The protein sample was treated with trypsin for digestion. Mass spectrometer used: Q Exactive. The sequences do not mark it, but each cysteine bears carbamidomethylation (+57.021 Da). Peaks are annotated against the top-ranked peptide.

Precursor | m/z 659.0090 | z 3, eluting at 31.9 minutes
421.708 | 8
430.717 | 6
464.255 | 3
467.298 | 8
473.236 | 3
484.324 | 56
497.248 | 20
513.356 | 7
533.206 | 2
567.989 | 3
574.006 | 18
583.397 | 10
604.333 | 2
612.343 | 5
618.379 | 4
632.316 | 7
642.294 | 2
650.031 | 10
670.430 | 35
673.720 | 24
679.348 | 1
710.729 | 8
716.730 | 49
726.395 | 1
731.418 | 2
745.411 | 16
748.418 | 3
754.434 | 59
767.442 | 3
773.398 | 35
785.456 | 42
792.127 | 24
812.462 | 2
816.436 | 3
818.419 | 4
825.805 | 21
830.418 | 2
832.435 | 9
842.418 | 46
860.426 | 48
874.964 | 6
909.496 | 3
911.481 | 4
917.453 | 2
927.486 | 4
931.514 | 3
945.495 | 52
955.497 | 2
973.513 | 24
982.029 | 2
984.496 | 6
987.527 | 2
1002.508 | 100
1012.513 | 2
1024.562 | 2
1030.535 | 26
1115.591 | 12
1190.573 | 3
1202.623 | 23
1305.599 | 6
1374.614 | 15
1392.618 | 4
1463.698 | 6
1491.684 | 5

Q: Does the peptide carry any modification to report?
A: Nope.

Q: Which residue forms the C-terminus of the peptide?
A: It is arginine (R).

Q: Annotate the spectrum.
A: y_4 = 484.324 | y_5 = 583.397 | y_6 = 670.430 | y_7 = 785.456 | y_8 = 945.495 | y_9 = 1002.508 | y_10 = 1115.591 | y_11 = 1202.623 | b_4 = 497.248 | b_6 = 773.398 | b_7 = 860.426 | b_7^2 = 430.717 | b_8 = 973.513 | b_9 = 1030.535 | b_10 = 1190.573 | b_11 = 1305.599 | b_12 = 1392.618 | b_13 = 1491.684 | y_4-NH3 = 467.298 | y_7-H2O = 767.442 | y_8-H2O = 927.486 | y_9-H2O = 984.496 | b_5-H2O = 642.294 | b_7-H2O = 842.418 | b_7-H2O^2 = 421.708 | b_8-H2O = 955.497 | b_9-H2O = 1012.513 | b_12-H2O = 1374.614 | a_7 = 832.435 | a_13 = 1463.698

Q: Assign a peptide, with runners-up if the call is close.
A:
1. RNPEYISLGCDSVPVLR, very strong, 99%

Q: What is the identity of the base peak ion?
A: The peak at m/z 1002.508 comes from y_9, that is, the last 9 residues (GCDSVPVLR), charge 1+.

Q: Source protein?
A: Beta-amylase 3, chloroplastic (BAM3, O23553), residues 204 to 220 (shared; other genes: 1).

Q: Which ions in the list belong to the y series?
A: y4, y5, y6, y7, y8, y9, y10 and y11.